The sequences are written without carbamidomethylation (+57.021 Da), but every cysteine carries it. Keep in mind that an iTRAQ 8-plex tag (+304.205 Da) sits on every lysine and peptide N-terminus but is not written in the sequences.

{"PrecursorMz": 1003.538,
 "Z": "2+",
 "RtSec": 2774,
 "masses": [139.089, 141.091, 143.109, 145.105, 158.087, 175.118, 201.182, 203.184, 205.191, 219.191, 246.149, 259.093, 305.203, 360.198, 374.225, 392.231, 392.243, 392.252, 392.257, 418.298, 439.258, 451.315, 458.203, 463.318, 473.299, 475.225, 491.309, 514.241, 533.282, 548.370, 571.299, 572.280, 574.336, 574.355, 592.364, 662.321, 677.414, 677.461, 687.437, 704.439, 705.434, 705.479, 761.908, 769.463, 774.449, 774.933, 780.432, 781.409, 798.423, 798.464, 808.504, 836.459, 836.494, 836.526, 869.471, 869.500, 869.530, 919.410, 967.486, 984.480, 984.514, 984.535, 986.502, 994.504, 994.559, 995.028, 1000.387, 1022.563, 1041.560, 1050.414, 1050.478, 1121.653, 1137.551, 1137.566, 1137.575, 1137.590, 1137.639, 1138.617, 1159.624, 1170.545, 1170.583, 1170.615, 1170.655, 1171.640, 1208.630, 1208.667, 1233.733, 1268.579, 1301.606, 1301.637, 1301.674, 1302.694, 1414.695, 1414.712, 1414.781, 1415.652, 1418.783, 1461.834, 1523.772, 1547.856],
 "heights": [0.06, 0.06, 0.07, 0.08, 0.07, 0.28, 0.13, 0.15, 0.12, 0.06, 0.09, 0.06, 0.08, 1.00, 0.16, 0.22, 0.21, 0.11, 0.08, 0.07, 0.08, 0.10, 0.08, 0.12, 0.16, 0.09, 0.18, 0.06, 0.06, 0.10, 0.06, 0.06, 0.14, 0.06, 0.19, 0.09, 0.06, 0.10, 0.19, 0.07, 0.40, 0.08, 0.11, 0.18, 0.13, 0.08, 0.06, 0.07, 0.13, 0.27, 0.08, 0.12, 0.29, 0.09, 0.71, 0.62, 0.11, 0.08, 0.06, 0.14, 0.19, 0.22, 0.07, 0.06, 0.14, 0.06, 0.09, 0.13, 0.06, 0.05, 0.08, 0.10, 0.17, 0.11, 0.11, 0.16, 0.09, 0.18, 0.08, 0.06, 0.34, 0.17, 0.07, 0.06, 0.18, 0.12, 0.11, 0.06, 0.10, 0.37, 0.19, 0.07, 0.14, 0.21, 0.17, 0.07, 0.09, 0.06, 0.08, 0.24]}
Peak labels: 175.118 is y1+ | 360.198 is y4+ | 392.243 is b1+ | 458.203 is y5-NH3+ | 463.318 is a2+ | 473.299 is b2-H2O+ | 475.225 is y5+ | 491.309 is b2+ | 574.355 is b3-H2O+ | 592.364 is b3+ | 687.437 is b4-H2O+ | 705.434 is b4+ | 780.432 is y8-H2O+ | 781.409 is y8-NH3+ | 836.494 is b5+ | 869.471 is y9+ | 967.486 is y10-NH3+ | 984.514 is y10+ | 995.028 is precursor-NH3++ | 1022.563 is b6+ | 1137.590 is b7+ | 1170.583 is y11+ | 1208.630 is b8+ | 1301.637 is y12+ | 1414.712 is y13+ | 1418.783 is b10+
Proposed peptides:
1) SVTLMWDAPILDGGAR (99%)
Molecular formula: C82[13C]7H144N23[15N]O26S; Theoretical neutral mass: 2005.0610 Da; Intensity explained: 42%; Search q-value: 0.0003; Taxon: Felis catus; Measured neutral mass: 2005.061 Da; Order taken from the database: P9-I10, G13-A15

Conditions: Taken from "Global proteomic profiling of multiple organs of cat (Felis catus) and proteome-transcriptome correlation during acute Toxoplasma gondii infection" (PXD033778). Organism of origin: Felis catus. Sample details: time: 7 days post-infection. The proteins underwent trypsin digestion. Data were collected on TripleTOF 5600.